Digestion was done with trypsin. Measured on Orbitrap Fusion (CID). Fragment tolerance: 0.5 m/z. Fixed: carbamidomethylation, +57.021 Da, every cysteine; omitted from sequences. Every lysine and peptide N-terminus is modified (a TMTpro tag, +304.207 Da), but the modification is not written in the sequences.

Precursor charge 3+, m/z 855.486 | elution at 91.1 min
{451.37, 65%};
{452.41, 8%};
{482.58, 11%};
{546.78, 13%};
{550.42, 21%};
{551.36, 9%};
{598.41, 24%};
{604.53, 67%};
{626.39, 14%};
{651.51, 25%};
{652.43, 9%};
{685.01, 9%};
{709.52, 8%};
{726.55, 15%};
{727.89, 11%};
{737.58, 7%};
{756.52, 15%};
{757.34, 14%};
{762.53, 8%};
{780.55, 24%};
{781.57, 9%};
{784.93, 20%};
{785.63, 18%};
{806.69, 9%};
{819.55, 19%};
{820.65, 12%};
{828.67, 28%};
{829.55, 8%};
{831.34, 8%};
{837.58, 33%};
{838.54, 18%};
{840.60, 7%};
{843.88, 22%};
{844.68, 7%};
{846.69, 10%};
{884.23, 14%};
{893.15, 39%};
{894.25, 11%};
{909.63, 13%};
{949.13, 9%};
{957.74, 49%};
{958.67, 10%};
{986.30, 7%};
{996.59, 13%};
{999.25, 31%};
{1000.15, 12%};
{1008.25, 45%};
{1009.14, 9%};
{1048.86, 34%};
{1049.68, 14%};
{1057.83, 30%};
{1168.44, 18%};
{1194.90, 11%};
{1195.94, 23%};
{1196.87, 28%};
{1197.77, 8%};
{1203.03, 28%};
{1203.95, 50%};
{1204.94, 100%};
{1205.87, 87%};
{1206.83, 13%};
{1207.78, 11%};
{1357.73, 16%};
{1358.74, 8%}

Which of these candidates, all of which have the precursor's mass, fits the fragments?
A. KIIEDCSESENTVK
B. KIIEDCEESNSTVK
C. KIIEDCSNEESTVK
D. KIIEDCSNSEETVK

KIIEDCSNSEETVK, option D. The number of matched b and y ions is 15 for A, 13 for B, 16 for C and 20 for D.

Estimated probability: 0.90
Ions assigned:
| m/z | ion |
|---|---|
| 604.53 | b5^2 |
| 451.37 | y1 |
| 957.74 | b11^2 |
| 1008.25 | b12^2 |
| 893.15 | b10^2 |
| 1048.86 | b13-H2O^2 |
| 999.25 | b12-H2O^2 |
| 1057.83 | b13^2 |
| 828.67 | b9^2 |
| 651.51 | y3 |
| 780.55 | y4 |
| 550.42 | y2 |
| 784.93 | b8^2 |
| 819.55 | b9-H2O^2 |
| 1357.73 | y9 |
| 884.23 | b10-H2O^2 |
| 909.63 | y5 |
| 996.59 | y6 |
| 482.58 | b3^2 |
| 727.89 | b7^2 or y10-H2O^2 |
| 551.36 | y2 13C |
| 781.57 | y4 13C |
| 652.43 | y3 13C |
| 762.53 | y4-H2O |
| 452.41 | y1 13C |
| 1358.74 | y9 13C |
| 709.52 | a1 |
| 737.58 | b1 |